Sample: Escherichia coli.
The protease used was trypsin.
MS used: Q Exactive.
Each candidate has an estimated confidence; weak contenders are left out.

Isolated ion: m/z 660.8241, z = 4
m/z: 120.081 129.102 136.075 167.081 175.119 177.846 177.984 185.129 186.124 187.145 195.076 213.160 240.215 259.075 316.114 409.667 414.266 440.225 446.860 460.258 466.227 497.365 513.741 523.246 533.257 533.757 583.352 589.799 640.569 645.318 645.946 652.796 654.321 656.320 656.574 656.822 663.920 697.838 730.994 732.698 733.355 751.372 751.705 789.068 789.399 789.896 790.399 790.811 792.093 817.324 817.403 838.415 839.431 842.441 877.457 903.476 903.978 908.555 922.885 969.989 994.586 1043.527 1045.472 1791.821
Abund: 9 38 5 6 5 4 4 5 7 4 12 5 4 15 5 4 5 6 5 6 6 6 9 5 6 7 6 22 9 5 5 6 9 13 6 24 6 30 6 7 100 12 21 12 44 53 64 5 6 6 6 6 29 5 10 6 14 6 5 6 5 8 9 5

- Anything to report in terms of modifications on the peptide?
  Yes, it carries oxidation on M2.

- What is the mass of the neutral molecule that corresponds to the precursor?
  2639.267 Da, calculated as (m/z − 1.00728) × 4.

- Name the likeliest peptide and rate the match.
  QM(+15.99)LGEEMKVIASELGEERFSQGR
Reliability: 95%

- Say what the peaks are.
  120.081: immonium F, 175.119: y1, 185.129: int. IA, 213.160: int. VI, 259.075: b2-NH3, 316.114: int. GEE, 440.225: y7++, 533.257: y9++, 533.757: y9++ iso1, 589.799: y10++, 645.318: y11-H2O++, 654.321: y11++, 656.320: prec-H2O++++, 656.574: prec-NH3++++, 697.838: y12++, 733.355: y13++, 751.372: y20+++, 751.705: y20+++ iso1, 789.068: y21+++, 789.896: y14++, 790.399: y14++ iso1, 817.324: b7-H2O, 839.431: y15++, 903.476: y16++, 1045.472: b9-NH3